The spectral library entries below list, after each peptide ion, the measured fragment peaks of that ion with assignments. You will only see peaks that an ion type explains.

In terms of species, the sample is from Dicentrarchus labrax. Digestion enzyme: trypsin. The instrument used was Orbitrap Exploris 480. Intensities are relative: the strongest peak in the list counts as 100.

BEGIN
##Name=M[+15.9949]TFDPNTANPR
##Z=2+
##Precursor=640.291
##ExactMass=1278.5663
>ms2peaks
peak 769.395 100 y7
peak 884.422 25 y8
peak 249.090 24 b2
peak 1031.490 20 y9
peak 221.095 14 a2
peak 385.201 13 y7^2
peak 272.172 10 y2
peak 120.081 8 immonium F
peak 511.184 6 b4
peak 672.342 6 y6
peak 558.299 5 y5
peak 396.158 5 b3
peak 386.213 5 y3
peak 175.119 5 y1
peak 752.371 5 y7-NH3
peak 1132.542 5 y10
peak 457.253 5 y4
peak 185.092 4 b2-CH4SO
peak 493.175 4 b4-H2O
peak 376.691 3 y7-NH3^2
peak 231.079 3 b2-H2O
peak 447.184 3 b4-CH4SO
peak 346.140 3 internal TFD-H2O
peak 212.103 3 internal PN
peak 378.147 3 b3-H2O
peak 376.195 2 y7-H2O^2
peak 867.391 2 y8-NH3
peak 364.150 2 internal TFD
peak 751.380 2 y7-H2O
peak 498.230 2 internal PNTAN
peak 255.144 2 y2-NH3
END
Estimated probability: 0.99

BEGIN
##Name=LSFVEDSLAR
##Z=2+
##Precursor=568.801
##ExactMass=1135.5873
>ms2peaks
peak 690.341 100 y6
peak 120.081 88 immonium F
peak 789.409 64 y7
peak 936.478 44 y8
peak 1023.509 39 y9
peak 219.149 34 internal FV-CO
peak 561.299 28 y5
peak 330.181 28 b3-H2O
peak 201.123 25 b2
peak 446.272 24 y4
peak 173.128 24 a2
peak 175.119 13 y1
peak 207.113 11 internal SF-CO
peak 247.144 10 internal FV
peak 235.107 10 internal SF
peak 348.191 7 b3
peak 183.113 7 b2-H2O
peak 672.335 6 y6-H2O
peak 1005.507 5 y9-H2O
peak 246.156 4 y2
peak 334.174 3 internal SFV
peak 468.742 3 y8^2
peak 359.241 3 y3
peak 543.288 2 y5-H2O
peak 771.401 2 y7-H2O
peak 376.186 2 internal FVE
peak 1006.488 2 y9-NH3
peak 429.250 1 b4-H2O
peak 544.267 1 y5-NH3
END
Estimated probability: 0.99